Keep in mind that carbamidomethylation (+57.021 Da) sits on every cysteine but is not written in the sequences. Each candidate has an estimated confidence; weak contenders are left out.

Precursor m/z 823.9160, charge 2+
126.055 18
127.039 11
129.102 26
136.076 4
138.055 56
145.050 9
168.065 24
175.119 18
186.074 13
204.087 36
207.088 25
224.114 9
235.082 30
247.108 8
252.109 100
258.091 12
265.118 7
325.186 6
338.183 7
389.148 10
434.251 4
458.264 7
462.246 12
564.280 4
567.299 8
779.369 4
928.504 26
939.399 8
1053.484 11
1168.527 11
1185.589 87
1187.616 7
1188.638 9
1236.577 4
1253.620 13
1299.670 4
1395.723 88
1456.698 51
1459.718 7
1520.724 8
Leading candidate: HNPLPCPVVAQCVR
Confidence: 0.90
Theoretical neutral mass: 1645.8181 Da | Mass error: -0.4 ppm | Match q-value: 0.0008 | Protein: Uncharacterized protein (DPMN_153806, A0A9D4FQK8) | Position in protein: 453-466 | Observed mass: 1645.817 Da | Stretches of unproven order: H1-N2, P3-L4, P5-C6, P7-V13
Fragment matches:
252.109,b2
1395.723,y12
1185.589,y10
235.082,b2-NH3
928.504,y8
175.119,y1
258.091,int(PC)
462.246,b4
224.114,a2
325.186,int(NPL)
434.251,a4

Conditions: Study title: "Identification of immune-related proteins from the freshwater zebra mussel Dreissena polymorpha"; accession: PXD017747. Sample species: Dreissena polymorpha. For digestion, trypsin was used. The measurements were made on Q Exactive HF.